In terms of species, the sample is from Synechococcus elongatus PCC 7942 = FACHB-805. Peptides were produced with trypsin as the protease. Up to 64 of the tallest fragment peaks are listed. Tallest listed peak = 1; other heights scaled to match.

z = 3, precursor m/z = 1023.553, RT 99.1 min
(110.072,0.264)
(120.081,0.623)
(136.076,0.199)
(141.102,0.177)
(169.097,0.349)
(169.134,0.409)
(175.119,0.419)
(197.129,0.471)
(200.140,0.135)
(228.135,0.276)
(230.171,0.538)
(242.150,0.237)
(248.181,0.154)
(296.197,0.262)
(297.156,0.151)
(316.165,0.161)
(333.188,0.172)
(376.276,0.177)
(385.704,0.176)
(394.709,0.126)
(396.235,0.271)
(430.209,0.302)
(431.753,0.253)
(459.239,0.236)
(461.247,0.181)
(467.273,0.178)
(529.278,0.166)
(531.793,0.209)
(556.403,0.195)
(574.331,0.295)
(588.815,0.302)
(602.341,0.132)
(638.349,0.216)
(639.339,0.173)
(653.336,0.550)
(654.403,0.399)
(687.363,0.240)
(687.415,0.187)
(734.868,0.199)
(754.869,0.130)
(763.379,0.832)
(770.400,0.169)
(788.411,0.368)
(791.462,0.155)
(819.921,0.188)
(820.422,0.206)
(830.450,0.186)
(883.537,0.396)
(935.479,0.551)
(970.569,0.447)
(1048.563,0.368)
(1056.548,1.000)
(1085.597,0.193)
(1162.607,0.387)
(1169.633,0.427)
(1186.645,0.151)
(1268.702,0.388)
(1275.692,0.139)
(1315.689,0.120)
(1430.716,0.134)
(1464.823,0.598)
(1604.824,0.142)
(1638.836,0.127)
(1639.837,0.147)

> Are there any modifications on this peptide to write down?
Yes, the following: a TMT 6/10/11-plex tag on the N-terminus.

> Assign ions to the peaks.
175.119 (y1 +R), 602.341 (y4 +QLW), 830.450 (y6 +VE), 1056.548 (y8 +PE), 1169.633 (y9 +L), 1268.702 (y10 +V), 1464.823 (y12 +PV), 687.363 (b5), 788.411 (b6 +T), 935.479 (b7 +F), 1048.563 (b8 +I), 1162.607 (b9 +N), 1275.692 (b10 +L), 1604.824 (b14), 770.400 (b6-H2O), 296.197 (PVV internal), 120.081 (imm(F)), 230.171 (whole tag)

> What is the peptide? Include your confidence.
{"[TMT6plex]-SGQGQTFINLSAGNPVVLPEVEQLWR": "99%"}

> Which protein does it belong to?
Aminotransferase (Synpcc7942_2258, Q31KY1), residues 32 to 57.

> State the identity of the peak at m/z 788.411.
That peak, m/z 788.411, is b6: the first 6 residues (SGQGQT), charge 1+.

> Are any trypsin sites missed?
No, none.

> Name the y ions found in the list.
y1, y4, y6, y8, y9, y10 and y12.